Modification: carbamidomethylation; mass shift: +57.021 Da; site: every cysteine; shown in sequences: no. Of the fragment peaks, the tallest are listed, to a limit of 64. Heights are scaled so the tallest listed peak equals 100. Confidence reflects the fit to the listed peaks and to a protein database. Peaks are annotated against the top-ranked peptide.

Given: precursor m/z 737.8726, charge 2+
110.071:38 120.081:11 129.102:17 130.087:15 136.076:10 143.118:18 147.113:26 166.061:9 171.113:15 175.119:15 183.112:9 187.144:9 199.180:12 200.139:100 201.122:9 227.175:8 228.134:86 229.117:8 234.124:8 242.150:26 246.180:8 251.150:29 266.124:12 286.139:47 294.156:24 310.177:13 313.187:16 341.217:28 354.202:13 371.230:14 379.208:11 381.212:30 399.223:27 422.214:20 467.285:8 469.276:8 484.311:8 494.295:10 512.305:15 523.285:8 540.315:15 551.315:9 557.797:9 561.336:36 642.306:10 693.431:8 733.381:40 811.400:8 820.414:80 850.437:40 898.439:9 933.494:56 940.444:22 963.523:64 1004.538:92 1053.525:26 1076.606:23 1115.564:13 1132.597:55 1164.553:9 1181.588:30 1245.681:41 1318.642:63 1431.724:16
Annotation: 147.113 y1, 246.180 y2, 811.400 y7, 940.444 y8, 1053.525 y9, 1181.588 y10, 1318.642 y11, 294.156 b2, 422.214 b3, 898.439 b7, 130.087 y1-NH3, 1164.553 y10-NH3, 129.102 a1, 379.208 int HQI, 110.071 imm(H), 136.076 imm(Y)
Match: (carb)-IHQIEYAMEAVK (0.85)
Precursor mass error: +1.4 ppm; Bonds covered: 8 of 11; Residues whose order the peaks leave open: Y6-A7, M8-A10

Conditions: Organism(s): Nematostella vectensis. Digestion protease: trypsin. MS instrument: Q Exactive. Charge deconvolution was applied to those fragments whose charge was readable.